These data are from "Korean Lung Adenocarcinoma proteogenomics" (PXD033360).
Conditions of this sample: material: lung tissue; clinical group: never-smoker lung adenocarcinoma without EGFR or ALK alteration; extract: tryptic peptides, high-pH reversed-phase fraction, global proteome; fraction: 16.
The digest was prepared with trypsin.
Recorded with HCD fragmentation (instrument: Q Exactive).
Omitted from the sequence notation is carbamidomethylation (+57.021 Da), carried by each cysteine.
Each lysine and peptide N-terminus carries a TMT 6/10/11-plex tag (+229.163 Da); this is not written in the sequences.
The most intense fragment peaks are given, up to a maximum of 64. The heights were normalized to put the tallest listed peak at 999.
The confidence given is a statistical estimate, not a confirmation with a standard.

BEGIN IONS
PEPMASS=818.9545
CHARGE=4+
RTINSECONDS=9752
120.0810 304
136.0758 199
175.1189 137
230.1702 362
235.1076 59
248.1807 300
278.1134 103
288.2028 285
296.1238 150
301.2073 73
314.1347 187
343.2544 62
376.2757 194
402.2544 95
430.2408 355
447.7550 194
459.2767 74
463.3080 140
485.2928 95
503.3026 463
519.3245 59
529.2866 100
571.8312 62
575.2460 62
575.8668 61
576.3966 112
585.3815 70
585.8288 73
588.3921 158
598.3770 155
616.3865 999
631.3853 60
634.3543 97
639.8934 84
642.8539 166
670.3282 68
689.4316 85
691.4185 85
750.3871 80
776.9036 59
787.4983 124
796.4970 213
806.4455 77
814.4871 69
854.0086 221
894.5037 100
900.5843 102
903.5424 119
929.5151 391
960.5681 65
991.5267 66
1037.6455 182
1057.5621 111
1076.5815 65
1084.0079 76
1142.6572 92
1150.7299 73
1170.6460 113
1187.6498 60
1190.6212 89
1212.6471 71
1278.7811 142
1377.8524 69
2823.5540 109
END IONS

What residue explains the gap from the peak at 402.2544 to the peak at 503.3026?
Measured gap 101.0482 versus residue mass 101.0477: a match to threonine (T).

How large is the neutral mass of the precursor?
That works out to 3271.789 Da: (m/z − 1.00728) × 4.

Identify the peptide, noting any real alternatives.
ATTLPTDFNYNVDTLVQLHLKPGTR, 99%

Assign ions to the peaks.
120.0810: imm. F
136.0758: imm. Y
175.1189: y1
230.1702: intact tag
278.1134: int NY
296.1238: int PTD-H2O
301.2073: b1
314.1347: int PTD
402.2544: b2
430.2408: y4
485.2928: b3-H2O
503.3026: b3
519.3245: y7++
575.2460: int PTDFN
575.8668: y8++
588.3921: a4
598.3770: b4-H2O
616.3865: b4
631.3853: y9-NH3++
639.8934: y9++
689.4316: y10++
787.4983: y5
796.4970: y12++
814.4871: b6
854.0086: y13++
900.5843: y6
903.5424: y14++
929.5151: b7
960.5681: y15++
1037.6455: y7
1076.5815: b8
1150.7299: y8
1190.6212: b9
1278.7811: y9
1377.8524: y10

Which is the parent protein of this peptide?
Condensin complex subunit 2 (NCAPH, Q15003), residues 505 to 529.

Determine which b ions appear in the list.
b1, b2, b3, b4, b6, b7, b8 and b9.